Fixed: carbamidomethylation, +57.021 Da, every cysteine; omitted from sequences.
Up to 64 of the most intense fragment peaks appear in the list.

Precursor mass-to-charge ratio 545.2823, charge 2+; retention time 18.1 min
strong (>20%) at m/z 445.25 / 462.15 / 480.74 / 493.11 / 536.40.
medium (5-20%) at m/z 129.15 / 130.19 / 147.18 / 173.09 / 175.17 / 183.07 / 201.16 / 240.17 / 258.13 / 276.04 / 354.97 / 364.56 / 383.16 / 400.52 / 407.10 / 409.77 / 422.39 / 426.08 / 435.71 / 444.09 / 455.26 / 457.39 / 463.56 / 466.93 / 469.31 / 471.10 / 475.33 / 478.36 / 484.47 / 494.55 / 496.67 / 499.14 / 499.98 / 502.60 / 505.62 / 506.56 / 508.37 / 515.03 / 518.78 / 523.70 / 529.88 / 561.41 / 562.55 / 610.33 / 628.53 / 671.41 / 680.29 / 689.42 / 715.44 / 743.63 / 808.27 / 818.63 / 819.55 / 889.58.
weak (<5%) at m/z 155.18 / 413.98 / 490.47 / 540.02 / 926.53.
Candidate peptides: {"EAAEKVWEK": "99%"}
Mods: none; Molecular formula: C49H76N12O16; Mass error: -0.2 ppm; Matched intensity: 50%; Bond coverage: 7 of 8; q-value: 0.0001; Stretches of unproven order: W7-E8
Labelled peaks: 147.18 (y1), 462.15 (y3), 561.41 (y4), 689.42 (y5), 818.63 (y6), 409.77 (y6^2), 889.58 (y7), 480.74 (y8^2), 201.16 (b2), 628.53 (b6), 129.15 (y1-18), 258.13 (y2-18), 671.41 (y5-18), 183.07 (b2-18), 383.16 (b4-18), 610.33 (b6-18), 926.53 (b8-17), 173.09 (a2), 445.25 (y3-17 or y7^2), 536.40 (parent-18^2), 562.55 (y4 iso1)

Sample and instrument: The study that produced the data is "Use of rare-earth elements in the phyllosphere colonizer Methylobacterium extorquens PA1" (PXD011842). Biological source: Methylorubrum extorquens PA1. Sample conditions: strain: PA1; material: bacterial cells; setting: in planta (Arabidopsis thaliana phyllosphere). Digest: trypsin. The instrument was Orbitrap Fusion, and the fragmentation method was HCD. Fragment m/z values are accurate only to about 0.5.